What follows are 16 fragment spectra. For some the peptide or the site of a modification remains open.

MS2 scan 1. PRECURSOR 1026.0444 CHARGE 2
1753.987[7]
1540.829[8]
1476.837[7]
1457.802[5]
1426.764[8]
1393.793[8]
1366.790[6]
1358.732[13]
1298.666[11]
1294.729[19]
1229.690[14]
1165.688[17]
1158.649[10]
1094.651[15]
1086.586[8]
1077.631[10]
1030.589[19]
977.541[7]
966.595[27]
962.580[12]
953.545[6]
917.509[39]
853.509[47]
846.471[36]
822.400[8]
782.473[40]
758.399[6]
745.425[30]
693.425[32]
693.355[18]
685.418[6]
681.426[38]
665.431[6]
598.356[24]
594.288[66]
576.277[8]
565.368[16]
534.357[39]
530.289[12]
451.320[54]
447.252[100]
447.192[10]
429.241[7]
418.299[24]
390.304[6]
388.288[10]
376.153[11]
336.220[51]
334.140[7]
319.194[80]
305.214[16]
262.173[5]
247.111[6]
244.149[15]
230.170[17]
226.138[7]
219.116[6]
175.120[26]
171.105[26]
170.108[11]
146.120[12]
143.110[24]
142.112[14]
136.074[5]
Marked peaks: 451.320 (y1) | 598.356 (y2) | 745.425 (y3) | 846.471 (y4) | 917.509 (y5) | 1030.589 (y6) | 1158.649 (y7) | 1229.690 (y8) | 1358.732 (y9) | 693.355 (b3) | 822.400 (b4) | 534.357 (y2-CH4SO) | 681.426 (y3-CH4SO) | 782.473 (y4-CH4SO) | 853.509 (y5-CH4SO) | 966.595 (y6-CH4SO) | 1094.651 (y7-CH4SO) | 1165.688 (y8-CH4SO) | 1294.729 (y9-CH4SO) | 305.214 (intact tag)
Candidate sequences:
#1 [TMTpro]-QMEEAQLATFM[Oxidation]K[TMTpro], probability 75%

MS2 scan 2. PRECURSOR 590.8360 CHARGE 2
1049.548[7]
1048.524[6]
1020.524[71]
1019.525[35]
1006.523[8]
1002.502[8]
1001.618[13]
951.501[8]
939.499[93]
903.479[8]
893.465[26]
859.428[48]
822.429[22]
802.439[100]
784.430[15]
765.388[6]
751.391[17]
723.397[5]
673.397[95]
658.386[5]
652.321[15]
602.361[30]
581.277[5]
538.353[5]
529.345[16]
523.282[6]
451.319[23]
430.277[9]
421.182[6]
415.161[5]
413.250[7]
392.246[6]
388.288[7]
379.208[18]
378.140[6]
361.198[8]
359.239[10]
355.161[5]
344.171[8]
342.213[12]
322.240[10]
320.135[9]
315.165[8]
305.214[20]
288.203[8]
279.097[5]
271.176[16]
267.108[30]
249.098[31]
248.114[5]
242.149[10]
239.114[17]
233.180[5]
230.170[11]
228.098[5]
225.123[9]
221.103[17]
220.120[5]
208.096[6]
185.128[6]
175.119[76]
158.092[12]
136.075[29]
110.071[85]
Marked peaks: 175.119 (y1) | 288.203 (y2) | 359.239 (y3) | 430.277 (y4) | 529.345 (y5) | 658.386 (y6) | 523.282 (b1) | 652.321 (b2) | 751.391 (b3) | 822.429 (b4) | 893.465 (b5) | 158.092 (y1-NH3) | 271.176 (y2-NH3) | 342.213 (y3-NH3) | 413.250 (y4-NH3) | 723.397 (a3) | 242.149 (VAA internal) | 305.214 (intact tag)
Candidate sequences:
#1 [TMTpro]-W[Dioxidation]EVAALR, probability 90%

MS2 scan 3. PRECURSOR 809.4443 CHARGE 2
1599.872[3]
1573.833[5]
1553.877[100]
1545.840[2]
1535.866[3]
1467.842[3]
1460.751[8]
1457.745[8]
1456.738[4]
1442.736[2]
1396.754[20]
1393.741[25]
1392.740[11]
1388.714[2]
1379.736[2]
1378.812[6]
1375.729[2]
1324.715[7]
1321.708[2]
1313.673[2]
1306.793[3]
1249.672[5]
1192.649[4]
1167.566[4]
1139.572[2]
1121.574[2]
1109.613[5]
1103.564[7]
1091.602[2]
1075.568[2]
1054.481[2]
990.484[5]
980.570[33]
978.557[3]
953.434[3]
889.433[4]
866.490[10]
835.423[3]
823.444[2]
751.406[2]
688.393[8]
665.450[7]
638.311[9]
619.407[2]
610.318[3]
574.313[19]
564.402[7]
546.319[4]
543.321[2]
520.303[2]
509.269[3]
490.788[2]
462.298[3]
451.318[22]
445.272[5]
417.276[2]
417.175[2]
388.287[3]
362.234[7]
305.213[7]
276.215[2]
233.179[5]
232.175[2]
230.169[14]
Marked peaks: 451.318 (y1) | 564.402 (y2) | 665.450 (y3) | 980.570 (y5) | 490.788 (y5++) | 1109.613 (y6) | 362.234 (b1) | 509.269 (b2) | 638.311 (b3) | 953.434 (b5) | 1054.481 (b6) | 1167.566 (b7) | 866.490 (y4-NH3) | 1091.602 (y6-H2O) | 1192.649 (y7-CH4SO) | 445.272 (b2-CH4SO) | 574.313 (b3-CH4SO) | 889.433 (b5-CH4SO) | 990.484 (b6-CH4SO) | 1103.564 (b7-CH4SO) | 610.318 (a3) | 1139.572 (a7) | 417.175 (PW[Dioxidation]T internal) | 305.213 (intact tag)
Candidate sequences:
#1 [TMTpro]-GM[Oxidation]EPW[Dioxidation]TLK[TMTpro], probability 90%

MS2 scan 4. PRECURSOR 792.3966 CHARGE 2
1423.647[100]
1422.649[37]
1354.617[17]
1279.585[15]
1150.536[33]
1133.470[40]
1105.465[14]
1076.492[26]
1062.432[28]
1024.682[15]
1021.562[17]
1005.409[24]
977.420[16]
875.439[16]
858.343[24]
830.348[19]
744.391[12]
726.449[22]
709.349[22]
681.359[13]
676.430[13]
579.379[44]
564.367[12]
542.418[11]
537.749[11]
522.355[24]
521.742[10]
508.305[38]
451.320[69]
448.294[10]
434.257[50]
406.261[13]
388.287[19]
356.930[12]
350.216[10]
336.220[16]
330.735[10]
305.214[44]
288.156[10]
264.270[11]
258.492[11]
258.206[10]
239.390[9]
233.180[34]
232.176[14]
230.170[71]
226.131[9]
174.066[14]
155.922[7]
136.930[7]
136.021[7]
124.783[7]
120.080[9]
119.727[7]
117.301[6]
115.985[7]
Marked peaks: 451.320 (y1) | 522.355 (y2) | 579.379 (y3) | 726.449 (y4) | 875.439 (y5) | 1150.536 (y7) | 434.257 (b1) | 709.349 (b3) | 858.343 (b4) | 1005.409 (b5) | 1062.432 (b6) | 1133.470 (b7) | 1076.492 (y6-NH3) | 406.261 (a1) | 681.359 (a3) | 830.348 (a4) | 977.420 (a5) | 120.080 (F immonium) | 305.214 (intact tag)
Candidate sequences:
#1 [+304.2071]-EGW[+31.9898]C[+45.9877]FGAK[+304.2071], probability 40%

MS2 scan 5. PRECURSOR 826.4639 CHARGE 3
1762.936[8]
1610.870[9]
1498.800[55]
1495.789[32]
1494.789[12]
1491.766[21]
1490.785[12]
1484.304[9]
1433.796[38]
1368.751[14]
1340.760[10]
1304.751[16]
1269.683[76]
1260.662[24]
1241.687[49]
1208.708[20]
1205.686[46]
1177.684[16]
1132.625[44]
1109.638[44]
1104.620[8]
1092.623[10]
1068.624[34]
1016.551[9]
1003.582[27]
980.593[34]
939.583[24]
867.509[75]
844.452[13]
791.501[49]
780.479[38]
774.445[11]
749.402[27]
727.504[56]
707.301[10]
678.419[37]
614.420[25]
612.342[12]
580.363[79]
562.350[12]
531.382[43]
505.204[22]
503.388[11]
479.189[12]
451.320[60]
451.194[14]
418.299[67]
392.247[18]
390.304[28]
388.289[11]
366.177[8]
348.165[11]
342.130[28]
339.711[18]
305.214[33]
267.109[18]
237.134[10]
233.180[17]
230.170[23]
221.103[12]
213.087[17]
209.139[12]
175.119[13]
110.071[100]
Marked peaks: 451.320 (y1) | 580.363 (y2) | 780.479 (y4) | 867.509 (y5) | 980.593 (y6) | 1109.638 (y7) | 1208.708 (y8) | 418.299 (b1) | 531.382 (b2) | 678.419 (b3) | 791.501 (b4) | 1003.582 (b6) | 1132.625 (b7) | 1269.683 (b8) | 1368.751 (b9) | 749.402 (b10++) | 1610.870 (b11) | 562.350 (y2-H2O) | 614.420 (b3-CH4SO) | 727.504 (b4-CH4SO) | 939.583 (b6-CH4SO) | 1068.624 (b7-CH4SO) | 1205.686 (b8-CH4SO) | 1304.751 (b9-CH4SO) | 1433.796 (b10-CH4SO) | 390.304 (a1) | 503.388 (a2) | 1241.687 (a8) | 1340.760 (a9) | 209.139 (HV-CO internal) | 213.087 (PD internal) | 237.134 (HV internal) | 267.109 (EH internal) | 342.130 (PDE internal) | 348.165 (EHV-H2O internal) | 366.177 (EHV internal) | 479.189 (PDEH internal) | 707.301 (PDEHVE internal) | 110.071 (H immonium) | 305.214 (intact tag)
Candidate sequences:
#1 [TMTpro]-IIM[Oxidation]LPDEHVELSTVEK[TMTpro], probability 99%

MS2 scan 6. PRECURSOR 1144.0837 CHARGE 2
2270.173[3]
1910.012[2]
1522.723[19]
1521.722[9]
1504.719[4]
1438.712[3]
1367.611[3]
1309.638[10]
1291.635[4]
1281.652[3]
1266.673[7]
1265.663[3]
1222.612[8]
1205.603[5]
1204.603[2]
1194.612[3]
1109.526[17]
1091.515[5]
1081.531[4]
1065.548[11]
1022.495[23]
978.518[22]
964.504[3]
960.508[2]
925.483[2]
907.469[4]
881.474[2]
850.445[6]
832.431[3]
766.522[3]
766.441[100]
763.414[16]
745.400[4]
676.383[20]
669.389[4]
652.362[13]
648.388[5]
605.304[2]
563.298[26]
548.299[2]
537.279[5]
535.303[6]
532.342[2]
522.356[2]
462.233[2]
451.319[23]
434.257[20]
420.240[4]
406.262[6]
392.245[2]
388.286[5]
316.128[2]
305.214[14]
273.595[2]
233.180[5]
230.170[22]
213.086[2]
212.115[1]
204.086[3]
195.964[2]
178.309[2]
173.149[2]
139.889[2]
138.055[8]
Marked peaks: 451.319 (y1) | 669.389 (y2) | 766.441 (y3) | 881.474 (y4) | 978.518 (y5) | 1065.548 (y6) | 1265.663 (y8) | 434.257 (b1) | 563.298 (b2) | 676.383 (b3) | 763.414 (b4) | 850.445 (b5) | 907.469 (b6) | 1022.495 (b7) | 1109.526 (b8) | 1222.612 (b9) | 1309.638 (b10) | 1521.722 (b12) | 652.362 (y2-NH3) | 960.508 (y5-H2O) | 745.400 (b4-H2O) | 832.431 (b5-H2O) | 1091.515 (b8-H2O) | 1204.603 (b9-H2O) | 1291.635 (b10-H2O) | 406.262 (a1) | 535.303 (a2) | 648.388 (a3) | 1081.531 (a8) | 1194.612 (a9) | 1281.652 (a10) | 213.086 (PD internal) | 316.128 (PW[Dioxidation] internal) | 305.214 (intact tag)
Candidate sequences:
#1 [TMTpro]-EELSSGDSLSPDPW[Dioxidation]K[TMTpro], probability 90%

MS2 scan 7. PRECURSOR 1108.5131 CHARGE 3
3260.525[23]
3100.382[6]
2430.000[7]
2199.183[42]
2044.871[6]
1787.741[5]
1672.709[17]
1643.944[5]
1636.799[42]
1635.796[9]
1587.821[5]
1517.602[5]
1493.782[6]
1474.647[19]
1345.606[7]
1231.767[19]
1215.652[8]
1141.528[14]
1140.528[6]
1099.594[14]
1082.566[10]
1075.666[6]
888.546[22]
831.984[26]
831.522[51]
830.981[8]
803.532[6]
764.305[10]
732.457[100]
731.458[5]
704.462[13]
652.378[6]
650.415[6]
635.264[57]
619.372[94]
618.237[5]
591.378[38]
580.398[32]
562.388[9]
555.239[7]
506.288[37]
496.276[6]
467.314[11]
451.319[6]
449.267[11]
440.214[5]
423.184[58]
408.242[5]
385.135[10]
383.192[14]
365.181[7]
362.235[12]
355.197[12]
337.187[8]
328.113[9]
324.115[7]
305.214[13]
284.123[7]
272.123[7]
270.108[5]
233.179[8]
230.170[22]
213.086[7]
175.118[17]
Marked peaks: 175.118 (y1) | 324.115 (y2) | 423.184 (y3) | 635.264 (y5) | 764.305 (y6) | 1345.606 (y8) | 1474.647 (y9) | 362.235 (b1) | 449.267 (b2) | 506.288 (b3) | 619.372 (b4) | 732.457 (b5) | 831.522 (b6) | 888.546 (b7) | 1215.652 (b10) | 1587.821 (b14) | 618.237 (y5-NH3) | 1672.709 (y11-CH4SO) | 1787.741 (y12-CH4SO) | 2044.871 (y15-CH4SO) | 591.378 (a4) | 704.462 (a5) | 803.532 (a6) | 213.086 (PD internal) | 270.108 (GPD internal) | 328.113 (PDD internal) | 385.135 (GPDD internal) | 305.214 (intact tag)
Candidate sequences:
#1 [+304.2071]-GSGIIVGPDDSAVDM[+15.9949]DEC[+45.9877]K[+304.2071]EPDVC[+45.9877]R, probability 90%

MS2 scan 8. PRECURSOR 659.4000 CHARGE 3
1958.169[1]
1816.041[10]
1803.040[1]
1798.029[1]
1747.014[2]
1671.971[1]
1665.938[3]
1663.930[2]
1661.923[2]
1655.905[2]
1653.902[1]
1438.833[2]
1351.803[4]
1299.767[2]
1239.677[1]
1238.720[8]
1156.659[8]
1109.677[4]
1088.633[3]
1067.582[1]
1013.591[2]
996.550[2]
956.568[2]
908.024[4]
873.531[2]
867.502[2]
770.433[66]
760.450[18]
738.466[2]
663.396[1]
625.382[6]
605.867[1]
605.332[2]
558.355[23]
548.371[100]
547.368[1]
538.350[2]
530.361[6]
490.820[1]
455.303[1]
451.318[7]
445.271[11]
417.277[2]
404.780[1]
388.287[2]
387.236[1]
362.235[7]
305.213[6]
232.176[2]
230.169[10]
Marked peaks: 451.318 (y1) | 538.350 (y2) | 625.382 (y3) | 738.466 (y4) | 867.502 (y5) | 996.550 (y6) | 1067.582 (y7) | 1239.677 (y9) | 404.780 (b2++) | 455.303 (b3++) | 490.820 (b4++) | 1109.677 (b5) | 1238.720 (b6) | 1351.803 (b7) | 1438.833 (b8) | 305.213 (intact tag)
Candidate sequences:
#1 [TMTpro]-K[TMTpro]ATAEEISSK[TMTpro], probability 90%

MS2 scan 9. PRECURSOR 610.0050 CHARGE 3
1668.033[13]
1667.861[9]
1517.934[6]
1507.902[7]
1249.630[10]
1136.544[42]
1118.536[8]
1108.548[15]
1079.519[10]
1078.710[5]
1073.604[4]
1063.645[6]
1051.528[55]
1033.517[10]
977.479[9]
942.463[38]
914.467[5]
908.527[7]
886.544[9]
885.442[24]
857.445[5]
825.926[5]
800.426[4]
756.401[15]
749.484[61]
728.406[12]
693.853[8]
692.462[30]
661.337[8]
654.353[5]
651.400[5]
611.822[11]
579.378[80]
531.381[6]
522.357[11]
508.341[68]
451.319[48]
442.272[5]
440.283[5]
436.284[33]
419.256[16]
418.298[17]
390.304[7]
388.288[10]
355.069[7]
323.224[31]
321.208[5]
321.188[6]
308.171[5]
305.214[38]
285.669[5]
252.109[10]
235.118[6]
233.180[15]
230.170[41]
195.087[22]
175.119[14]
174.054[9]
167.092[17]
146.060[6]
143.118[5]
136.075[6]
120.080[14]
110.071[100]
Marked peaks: 451.319 (y1) | 508.341 (y2) | 579.378 (y3) | 692.462 (y4) | 749.484 (y5) | 886.544 (y6) | 419.256 (b1) | 756.401 (b3) | 885.442 (b4) | 942.463 (b5) | 1079.519 (b6) | 1136.544 (b7) | 1249.630 (b8) | 1118.536 (b7-H2O) | 728.406 (a3) | 857.445 (a4) | 914.467 (a5) | 1051.528 (a6) | 1108.548 (a7) | 167.092 (GH-CO internal) | 195.087 (GH internal) | 252.109 (GHG internal) | 308.171 (HGL internal) | 110.071 (H immonium) | 120.080 (F immonium) | 305.214 (intact tag)
Candidate sequences:
#1 [TMTpro]-NW[Trp->Kynurenin]FEGHGLAGK[TMTpro], probability 90%

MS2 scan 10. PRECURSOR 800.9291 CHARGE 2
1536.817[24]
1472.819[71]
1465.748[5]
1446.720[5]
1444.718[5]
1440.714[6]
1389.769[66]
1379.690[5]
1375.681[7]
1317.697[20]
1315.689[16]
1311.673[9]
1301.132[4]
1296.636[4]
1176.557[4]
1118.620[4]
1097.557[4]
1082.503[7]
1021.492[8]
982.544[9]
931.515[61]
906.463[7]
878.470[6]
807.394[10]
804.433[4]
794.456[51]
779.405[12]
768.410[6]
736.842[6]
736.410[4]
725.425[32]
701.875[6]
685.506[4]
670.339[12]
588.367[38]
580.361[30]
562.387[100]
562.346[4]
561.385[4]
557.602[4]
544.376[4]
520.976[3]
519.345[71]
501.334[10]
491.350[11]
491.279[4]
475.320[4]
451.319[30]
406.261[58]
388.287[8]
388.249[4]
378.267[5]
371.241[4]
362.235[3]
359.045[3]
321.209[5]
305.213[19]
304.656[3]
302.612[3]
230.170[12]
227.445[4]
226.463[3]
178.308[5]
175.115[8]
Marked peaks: 451.319 (y1) | 580.361 (y2) | 794.456 (y4) | 931.515 (y5) | 1082.503 (y6) | 406.261 (b1) | 519.345 (b2) | 670.339 (b3) | 807.394 (b4) | 906.463 (b5) | 1021.492 (b6) | 562.346 (y2-H2O) | 501.334 (b2-H2O) | 378.267 (a1) | 491.350 (a2) | 779.405 (a4) | 878.470 (a5) | 305.213 (intact tag)
Candidate sequences:
#1 [+304.2071]-TIC[+47.9847]HVDEK[+304.2071], probability 40%

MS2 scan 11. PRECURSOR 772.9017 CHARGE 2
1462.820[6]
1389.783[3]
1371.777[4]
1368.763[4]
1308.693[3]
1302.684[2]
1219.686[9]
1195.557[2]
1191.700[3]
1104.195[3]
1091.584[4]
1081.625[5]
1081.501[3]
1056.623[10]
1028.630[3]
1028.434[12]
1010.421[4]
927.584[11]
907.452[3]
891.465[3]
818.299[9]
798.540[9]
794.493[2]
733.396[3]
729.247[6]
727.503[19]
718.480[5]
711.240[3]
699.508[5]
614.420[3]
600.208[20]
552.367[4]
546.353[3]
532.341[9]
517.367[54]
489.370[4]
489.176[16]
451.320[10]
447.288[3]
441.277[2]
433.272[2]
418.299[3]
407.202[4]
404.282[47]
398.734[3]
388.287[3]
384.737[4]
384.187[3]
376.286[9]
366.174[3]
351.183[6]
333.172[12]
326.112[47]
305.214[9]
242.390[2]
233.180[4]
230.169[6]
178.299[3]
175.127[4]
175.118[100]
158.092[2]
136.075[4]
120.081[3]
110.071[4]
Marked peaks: 175.118 (y1) | 326.112 (y2) | 489.176 (y3) | 818.299 (y6) | 1028.434 (y8) | 404.282 (b1) | 517.367 (b2) | 614.420 (b3) | 727.503 (b4) | 798.540 (b5) | 927.584 (b6) | 1056.623 (b7) | 1219.686 (b8) | 158.092 (y1-NH3) | 600.208 (y4-H2O) | 729.247 (y5-H2O) | 1010.421 (y8-H2O) | 376.286 (a1) | 489.370 (a2) | 699.508 (a4) | 1028.630 (a7) | 1191.700 (a8) | 136.075 (Y immonium) | 305.214 (intact tag)
Candidate sequences:
#1 [+304.2071]-VLPLAEEYC[+47.9847]R, probability 40%

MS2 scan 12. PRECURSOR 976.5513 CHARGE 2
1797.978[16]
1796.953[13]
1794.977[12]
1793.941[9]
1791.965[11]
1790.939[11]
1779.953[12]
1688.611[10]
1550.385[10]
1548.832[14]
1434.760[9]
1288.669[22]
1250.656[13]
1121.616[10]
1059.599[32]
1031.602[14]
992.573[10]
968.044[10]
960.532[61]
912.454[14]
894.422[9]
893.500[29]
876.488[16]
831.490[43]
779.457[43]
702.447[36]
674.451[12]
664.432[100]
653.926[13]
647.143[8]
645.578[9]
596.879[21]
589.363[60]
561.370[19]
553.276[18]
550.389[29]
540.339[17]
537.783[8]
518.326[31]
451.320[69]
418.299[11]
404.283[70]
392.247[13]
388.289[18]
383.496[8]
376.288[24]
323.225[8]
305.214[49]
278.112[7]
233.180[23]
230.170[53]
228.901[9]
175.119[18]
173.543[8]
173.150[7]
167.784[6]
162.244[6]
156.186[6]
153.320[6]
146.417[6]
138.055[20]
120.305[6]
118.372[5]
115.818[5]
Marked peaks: 451.320 (y1) | 550.389 (y2) | 664.432 (y3) | 779.457 (y4) | 893.500 (y5) | 992.573 (y6) | 1121.616 (y7) | 1250.656 (y8) | 1548.832 (y11) | 404.283 (b1) | 518.326 (b2) | 589.363 (b3) | 702.447 (b4) | 831.490 (b5) | 960.532 (b6) | 1059.599 (b7) | 1288.669 (b9) | 376.288 (a1) | 561.370 (a3) | 674.451 (a4) | 1031.602 (a7) | 968.044 (p-NH3++) | 305.214 (intact tag)
Candidate sequences:
#1 [TMTpro]-VNAIEEVNN[Deamidated]NVK[TMTpro], probability 99%

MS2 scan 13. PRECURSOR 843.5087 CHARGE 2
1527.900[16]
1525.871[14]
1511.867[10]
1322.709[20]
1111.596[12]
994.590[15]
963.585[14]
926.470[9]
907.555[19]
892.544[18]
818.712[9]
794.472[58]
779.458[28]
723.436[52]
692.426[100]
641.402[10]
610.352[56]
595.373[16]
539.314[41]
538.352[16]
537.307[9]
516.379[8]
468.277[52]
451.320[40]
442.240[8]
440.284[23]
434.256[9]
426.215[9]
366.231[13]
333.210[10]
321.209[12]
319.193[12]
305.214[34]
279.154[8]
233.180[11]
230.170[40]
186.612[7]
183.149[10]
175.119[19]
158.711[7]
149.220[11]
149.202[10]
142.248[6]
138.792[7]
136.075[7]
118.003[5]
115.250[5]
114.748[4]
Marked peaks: 451.320 (y1) | 538.352 (y2) | 595.373 (y3) | 692.426 (y4) | 779.458 (y5) | 892.544 (y6) | 963.585 (y7) | 468.277 (b1) | 539.314 (b2) | 610.352 (b3) | 723.436 (b4) | 794.472 (b5) | 907.555 (b6) | 994.590 (b7) | 440.284 (a1) | 136.075 (Y immonium) | 305.214 (intact tag)
Candidate sequences:
#1 [TMTpro]-YAALALSPGSK[TMTpro], probability 99%

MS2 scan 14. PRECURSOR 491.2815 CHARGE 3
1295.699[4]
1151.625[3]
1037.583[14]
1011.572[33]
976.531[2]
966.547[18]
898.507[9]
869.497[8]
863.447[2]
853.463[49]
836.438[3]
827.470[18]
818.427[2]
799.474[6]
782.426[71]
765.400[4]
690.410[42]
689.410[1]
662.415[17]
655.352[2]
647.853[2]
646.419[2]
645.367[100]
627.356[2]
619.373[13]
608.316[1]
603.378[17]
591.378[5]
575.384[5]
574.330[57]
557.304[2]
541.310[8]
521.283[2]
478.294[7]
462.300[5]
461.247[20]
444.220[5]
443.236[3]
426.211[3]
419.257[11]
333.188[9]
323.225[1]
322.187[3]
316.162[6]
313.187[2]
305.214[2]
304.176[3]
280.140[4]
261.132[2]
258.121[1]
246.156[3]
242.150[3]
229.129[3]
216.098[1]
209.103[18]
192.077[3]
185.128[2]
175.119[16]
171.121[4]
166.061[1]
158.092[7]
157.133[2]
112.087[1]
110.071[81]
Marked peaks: no assignments
Candidate sequences: unknown

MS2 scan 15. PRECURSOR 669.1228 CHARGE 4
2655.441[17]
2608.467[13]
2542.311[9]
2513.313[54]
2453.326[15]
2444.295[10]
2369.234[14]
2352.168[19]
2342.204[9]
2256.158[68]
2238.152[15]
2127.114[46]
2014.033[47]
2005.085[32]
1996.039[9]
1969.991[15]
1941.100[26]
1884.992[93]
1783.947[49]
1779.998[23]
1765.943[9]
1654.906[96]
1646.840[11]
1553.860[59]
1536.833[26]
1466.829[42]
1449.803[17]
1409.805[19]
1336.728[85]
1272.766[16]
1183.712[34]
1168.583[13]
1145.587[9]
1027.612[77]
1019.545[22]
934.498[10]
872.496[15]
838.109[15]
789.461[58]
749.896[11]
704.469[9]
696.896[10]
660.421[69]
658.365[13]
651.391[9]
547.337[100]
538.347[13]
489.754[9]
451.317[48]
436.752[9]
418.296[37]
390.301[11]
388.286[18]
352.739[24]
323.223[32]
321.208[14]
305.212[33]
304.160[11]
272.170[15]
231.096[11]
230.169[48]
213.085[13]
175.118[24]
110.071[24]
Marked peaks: 175.118 (y1) | 272.170 (y2) | 704.469 (y3) | 352.739 (y3++) | 1027.612 (y6) | 1183.712 (y7) | 1409.805 (y9) | 1466.829 (y10) | 1553.860 (y11) | 1654.906 (y12) | 1783.947 (y13) | 1884.992 (y14) | 2014.033 (y15) | 2127.114 (y16) | 2256.158 (y17) | 418.296 (b1) | 547.337 (b2) | 660.421 (b3) | 789.461 (b4) | 1019.545 (b6) | 1646.840 (b12) | 1969.991 (b15) | 696.896 (y9-NH3++) | 1449.803 (y10-NH3) | 1536.833 (y11-NH3) | 1765.943 (y13-H2O) | 1996.039 (y15-H2O) | 2238.152 (y17-H2O) | 872.496 (b5-H2O) | 390.301 (a1) | 213.085 (ET-H2O internal) | 231.096 (ET internal) | 305.212 (intact tag)
Candidate sequences:
#1 [TMTpro]-LELETETSGPERPPEK[TMTpro]PR, probability 99%

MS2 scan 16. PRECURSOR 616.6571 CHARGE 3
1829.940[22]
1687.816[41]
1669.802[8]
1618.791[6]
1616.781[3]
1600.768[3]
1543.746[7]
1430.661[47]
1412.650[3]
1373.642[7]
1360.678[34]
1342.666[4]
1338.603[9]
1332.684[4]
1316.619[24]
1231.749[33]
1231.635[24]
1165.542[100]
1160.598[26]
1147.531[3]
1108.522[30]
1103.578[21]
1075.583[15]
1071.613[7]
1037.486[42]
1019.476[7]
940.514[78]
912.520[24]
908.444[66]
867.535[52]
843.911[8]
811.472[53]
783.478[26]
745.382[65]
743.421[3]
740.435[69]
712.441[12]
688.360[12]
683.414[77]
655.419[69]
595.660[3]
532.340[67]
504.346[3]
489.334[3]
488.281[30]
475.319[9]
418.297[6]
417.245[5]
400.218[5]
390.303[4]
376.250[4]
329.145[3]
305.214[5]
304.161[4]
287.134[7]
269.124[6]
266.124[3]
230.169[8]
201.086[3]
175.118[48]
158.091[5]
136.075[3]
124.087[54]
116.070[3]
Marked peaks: no assignments
Candidate sequences: unknown

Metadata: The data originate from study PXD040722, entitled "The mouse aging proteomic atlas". Sample origin: Mus musculus. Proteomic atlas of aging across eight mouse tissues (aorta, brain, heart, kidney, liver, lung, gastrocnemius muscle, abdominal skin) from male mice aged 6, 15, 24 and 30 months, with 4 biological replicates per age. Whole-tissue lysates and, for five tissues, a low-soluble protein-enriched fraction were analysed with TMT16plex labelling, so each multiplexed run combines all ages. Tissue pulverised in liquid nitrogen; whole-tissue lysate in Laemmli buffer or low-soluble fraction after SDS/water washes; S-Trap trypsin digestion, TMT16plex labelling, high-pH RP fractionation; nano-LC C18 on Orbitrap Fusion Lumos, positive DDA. The protease used was trypsin. Tandem mass spectra were obtained on Orbitrap Fusion Lumos.